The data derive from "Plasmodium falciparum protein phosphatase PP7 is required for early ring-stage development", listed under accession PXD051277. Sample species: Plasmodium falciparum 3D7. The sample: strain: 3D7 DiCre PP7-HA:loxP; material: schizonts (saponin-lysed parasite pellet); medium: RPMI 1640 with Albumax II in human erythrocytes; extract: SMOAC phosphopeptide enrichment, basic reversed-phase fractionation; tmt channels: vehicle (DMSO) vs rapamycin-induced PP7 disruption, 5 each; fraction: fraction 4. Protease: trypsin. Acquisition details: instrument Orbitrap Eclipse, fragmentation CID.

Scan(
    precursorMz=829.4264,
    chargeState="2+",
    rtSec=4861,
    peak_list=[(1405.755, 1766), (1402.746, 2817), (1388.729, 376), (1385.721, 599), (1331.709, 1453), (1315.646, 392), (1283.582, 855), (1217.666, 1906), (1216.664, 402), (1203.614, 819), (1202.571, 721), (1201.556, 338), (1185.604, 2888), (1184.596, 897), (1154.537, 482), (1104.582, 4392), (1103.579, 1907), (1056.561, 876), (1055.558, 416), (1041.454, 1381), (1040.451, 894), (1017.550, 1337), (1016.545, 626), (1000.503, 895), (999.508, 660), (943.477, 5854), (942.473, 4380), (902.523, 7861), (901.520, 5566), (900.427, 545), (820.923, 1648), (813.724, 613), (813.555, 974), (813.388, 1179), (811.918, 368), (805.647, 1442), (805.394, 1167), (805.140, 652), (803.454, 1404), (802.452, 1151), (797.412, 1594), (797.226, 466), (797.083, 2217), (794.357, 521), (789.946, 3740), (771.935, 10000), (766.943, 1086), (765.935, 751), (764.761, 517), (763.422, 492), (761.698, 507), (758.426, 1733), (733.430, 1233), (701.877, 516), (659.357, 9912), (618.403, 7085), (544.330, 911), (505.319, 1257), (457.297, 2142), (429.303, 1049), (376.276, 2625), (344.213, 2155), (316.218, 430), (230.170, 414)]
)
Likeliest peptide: (+229.16)-NISDVS(+79.97)DIEK(+229.16) - near certain
Calculated monoisotopic mass: 1656.8377 Da | Error: +0.3 ppm | Explained intensity: 41%
Matched peaks: 230.170 intact tag; 316.218 a1; 344.213 b1; 376.276 y1; 429.303 a2; 457.297 b2; 505.319 y2; 544.330 b3; 618.403 y3; 659.357 b4; 733.430 y4; 758.426 b5; 802.452 y5-H3PO4; 900.427 y5; 901.520 y6-H3PO4; 942.473 b7-H3PO4; 1016.545 y7-H3PO4; 1040.451 b7; 1055.558 b8-H3PO4; 1103.579 y8-H3PO4; 1184.596 b9-H3PO4; 1201.556 y8; 1216.664 y9-H3PO4